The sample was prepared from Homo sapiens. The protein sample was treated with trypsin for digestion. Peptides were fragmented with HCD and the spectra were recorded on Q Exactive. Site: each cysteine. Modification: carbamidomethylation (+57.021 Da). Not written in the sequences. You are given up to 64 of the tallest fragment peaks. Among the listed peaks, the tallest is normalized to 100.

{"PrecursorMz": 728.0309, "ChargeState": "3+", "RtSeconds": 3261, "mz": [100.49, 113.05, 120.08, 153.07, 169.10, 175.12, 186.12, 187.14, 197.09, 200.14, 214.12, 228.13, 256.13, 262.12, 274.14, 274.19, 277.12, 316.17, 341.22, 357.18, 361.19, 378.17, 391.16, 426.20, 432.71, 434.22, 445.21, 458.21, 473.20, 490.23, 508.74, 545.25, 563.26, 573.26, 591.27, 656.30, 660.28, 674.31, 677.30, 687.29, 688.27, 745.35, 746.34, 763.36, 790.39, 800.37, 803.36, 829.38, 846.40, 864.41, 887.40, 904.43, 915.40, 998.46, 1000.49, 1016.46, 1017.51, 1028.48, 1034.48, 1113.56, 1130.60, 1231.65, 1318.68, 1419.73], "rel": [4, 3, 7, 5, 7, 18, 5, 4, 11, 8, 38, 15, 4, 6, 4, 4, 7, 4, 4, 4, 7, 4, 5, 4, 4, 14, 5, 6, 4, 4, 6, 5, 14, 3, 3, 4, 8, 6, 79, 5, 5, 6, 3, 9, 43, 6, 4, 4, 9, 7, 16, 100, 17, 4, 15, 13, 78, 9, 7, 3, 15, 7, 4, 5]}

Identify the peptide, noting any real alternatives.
{"VNFETTATSTILNINECVR": "99%"}

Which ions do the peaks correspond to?
Imm-F 120.08
y1+ 175.12
a2+ 186.12
b2-NH3+ 197.09
internal-LN-CO 200.14
b2+ 214.12
internal-LN 228.13
internal-TTA-H2O 256.13
internal-NF 262.12
internal-TTA 274.14
y2+ 274.19
internal-FE 277.12
internal-ILN 341.22
internal-INE 357.18
b3+ 361.19
internal-FET 378.17
internal-NFE 391.16
y3+ 434.22
b4-NH3+ 473.20
b4+ 490.23
y4-H2O+ 545.25
y4+ 563.26
b5-H2O+ 573.26
b5+ 591.27
y5-NH3+ 660.28
b6-H2O+ 674.31
y5+ 677.30
b7-H2O+ 745.35
b7-NH3+ 746.34
b7+ 763.36
y6+ 790.39
b8-H2O+ 846.40
b8+ 864.41
y7-NH3+ 887.40
y7+ 904.43
y8-NH3+ 1000.49
y8+ 1017.51
b10-H2O+ 1034.48
y9-NH3+ 1113.56
y9+ 1130.60
y10+ 1231.65
y11+ 1318.68
y12+ 1419.73

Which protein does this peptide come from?
Titin (TTN, Q8WZ42), residues 22039 to 22057.